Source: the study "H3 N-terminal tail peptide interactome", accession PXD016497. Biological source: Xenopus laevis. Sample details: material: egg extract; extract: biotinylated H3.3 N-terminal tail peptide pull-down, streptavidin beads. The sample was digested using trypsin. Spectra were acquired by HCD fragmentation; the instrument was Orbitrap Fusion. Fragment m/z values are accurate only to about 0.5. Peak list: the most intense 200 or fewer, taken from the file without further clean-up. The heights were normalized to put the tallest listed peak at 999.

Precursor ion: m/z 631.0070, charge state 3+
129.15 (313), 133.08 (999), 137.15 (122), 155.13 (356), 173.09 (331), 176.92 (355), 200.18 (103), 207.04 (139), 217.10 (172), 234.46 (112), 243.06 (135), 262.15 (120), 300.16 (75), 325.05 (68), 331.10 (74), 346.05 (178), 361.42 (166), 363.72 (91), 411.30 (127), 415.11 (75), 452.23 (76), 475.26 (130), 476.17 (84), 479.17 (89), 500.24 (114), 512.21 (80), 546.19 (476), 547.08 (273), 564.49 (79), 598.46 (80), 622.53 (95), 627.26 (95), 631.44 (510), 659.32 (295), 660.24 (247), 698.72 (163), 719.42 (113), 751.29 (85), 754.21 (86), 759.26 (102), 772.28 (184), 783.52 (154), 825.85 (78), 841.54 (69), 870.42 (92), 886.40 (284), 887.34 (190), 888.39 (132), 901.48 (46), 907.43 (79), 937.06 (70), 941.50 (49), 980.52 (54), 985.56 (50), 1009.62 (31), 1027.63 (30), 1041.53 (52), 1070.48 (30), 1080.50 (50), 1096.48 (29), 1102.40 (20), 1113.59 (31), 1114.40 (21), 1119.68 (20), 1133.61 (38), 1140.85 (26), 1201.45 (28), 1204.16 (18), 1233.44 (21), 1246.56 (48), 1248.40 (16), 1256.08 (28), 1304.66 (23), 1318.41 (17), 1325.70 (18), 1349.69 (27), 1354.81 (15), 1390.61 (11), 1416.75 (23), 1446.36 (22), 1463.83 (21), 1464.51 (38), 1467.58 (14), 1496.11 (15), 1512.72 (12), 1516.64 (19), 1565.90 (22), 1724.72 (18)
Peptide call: FSPLTVNFVNLLAENGR - 99%
Monoisotopic mass: 1889.9999 Da; Mass error: -0.4 ppm; Bond coverage: 8 of 16; Neutral mass: 1889.999 Da
Identified fragments: 207.04 -> a2+, 217.10 -> b2-H2O+, 346.05 -> y3+, 475.26 -> y4+, 546.19 -> y5+ or b5+, 627.26 -> b6-H2O+, 659.32 -> y6+, 759.26 -> b7+, 772.28 -> y7+, 886.40 -> y8+, 887.34 -> y8+ isotope, 985.56 -> y9+, 1119.68 -> b10+, 1246.56 -> y11+, 1416.75 -> b13+